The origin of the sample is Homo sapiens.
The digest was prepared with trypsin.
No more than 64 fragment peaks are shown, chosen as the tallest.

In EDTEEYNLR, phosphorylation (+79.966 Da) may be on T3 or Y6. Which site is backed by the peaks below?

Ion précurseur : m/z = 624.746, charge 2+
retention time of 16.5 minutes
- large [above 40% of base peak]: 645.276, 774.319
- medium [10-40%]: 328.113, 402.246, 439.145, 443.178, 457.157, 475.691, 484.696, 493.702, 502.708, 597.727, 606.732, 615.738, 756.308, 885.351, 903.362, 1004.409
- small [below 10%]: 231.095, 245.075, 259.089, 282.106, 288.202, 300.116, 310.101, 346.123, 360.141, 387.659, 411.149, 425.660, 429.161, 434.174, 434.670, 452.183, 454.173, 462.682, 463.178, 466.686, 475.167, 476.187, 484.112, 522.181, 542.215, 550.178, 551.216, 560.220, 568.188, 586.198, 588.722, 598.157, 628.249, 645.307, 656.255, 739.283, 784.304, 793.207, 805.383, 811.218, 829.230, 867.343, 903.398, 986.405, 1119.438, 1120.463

y4 at 645.276, y5 at 774.319 and y6 at 903.362: consistent with Y6, not with T3. Site: Y6. Peptide: EDTEEY(ph)NLR.

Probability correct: 0.99
Labelled peaks: 231.095 = TE internal; 245.075 = b2; 288.202 = y2; 328.113 = b3-H2O; 346.123 = b3; 360.141 = TEE internal; 387.659 = y5 2+; 402.246 = y3; 443.178 = y6-H2O 2+; 452.183 = y6 2+; 457.157 = b4-H2O; 475.167 = b4; 493.702 = y7-H2O 2+; 502.708 = y7 2+; 551.216 = y8-H2O 2+; 560.220 = y8 2+; 586.198 = b5-H2O; 615.738 = prec-H2O 2+; 628.249 = y4-NH3; 645.276 = y4; 756.308 = y5-H2O; 774.319 = y5; 829.230 = b6-H2O; 885.351 = y6-H2O; 903.362 = y6; 986.405 = y7-H2O; 1004.409 = y7; 1119.438 = y8